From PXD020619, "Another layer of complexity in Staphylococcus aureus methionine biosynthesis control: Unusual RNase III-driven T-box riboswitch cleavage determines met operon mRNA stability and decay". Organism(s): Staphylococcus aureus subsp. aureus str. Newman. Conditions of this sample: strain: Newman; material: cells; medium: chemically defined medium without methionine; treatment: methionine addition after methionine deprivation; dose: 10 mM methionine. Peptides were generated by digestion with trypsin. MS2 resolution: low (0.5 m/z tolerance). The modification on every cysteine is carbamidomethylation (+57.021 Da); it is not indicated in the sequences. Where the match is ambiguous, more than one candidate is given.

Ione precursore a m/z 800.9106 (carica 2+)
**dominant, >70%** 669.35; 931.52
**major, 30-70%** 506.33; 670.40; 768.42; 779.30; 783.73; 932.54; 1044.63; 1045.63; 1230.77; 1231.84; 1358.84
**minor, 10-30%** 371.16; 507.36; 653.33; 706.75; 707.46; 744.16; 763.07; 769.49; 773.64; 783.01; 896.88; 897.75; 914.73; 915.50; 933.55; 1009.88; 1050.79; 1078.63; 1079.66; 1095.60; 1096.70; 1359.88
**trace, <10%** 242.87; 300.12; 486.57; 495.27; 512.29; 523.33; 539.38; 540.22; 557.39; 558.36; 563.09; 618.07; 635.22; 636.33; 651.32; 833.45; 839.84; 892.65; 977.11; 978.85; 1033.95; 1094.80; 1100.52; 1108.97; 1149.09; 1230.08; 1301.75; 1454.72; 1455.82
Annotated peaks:
  506.33 y4
  669.35 y5 +Y
  768.42 y6 +V
  931.52 y7 +Y
  1044.63 y8 +L
  1230.77 y9 +W
  1301.75 y10 +A
  1358.84 y11 +G
  744.16 y12^2 +Q
  300.12 b3 +NQG
  371.16 b4 +A
  557.39 b5 +W
  833.45 b7 +LY
  1095.60 b9 +VY
  1454.72 b12 +PYV
  539.38 b5-H2O
  540.22 b5-NH3
  653.33 b6-NH3
  915.50 b8-NH3
  1078.63 b9-NH3
  651.32 y5-H2O or y10^2
  507.36 y4 iso1
  558.36 b5 iso1
  769.49 y6 iso1
  1045.63 y8 iso1
  1079.66 b9-NH3 iso1
  1096.70 b9 iso1
  1231.84 y9 iso1
  1359.88 y11 iso1
  1455.82 b12 iso1
Peptide: NQGAWLYVYPYVK
How sure: near certain
Modifications: none; Formula: C79H109N17O19; Explained intensity: 62%; Cleavages seen: 10 of 12; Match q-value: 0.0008; Protein: 2-oxoglutarate dehydrogenase E1 component (odhA, A6QGW6); Protein positions: 877-889; Measured neutral mass: 1599.807 Da; Order taken from the database: P10-V12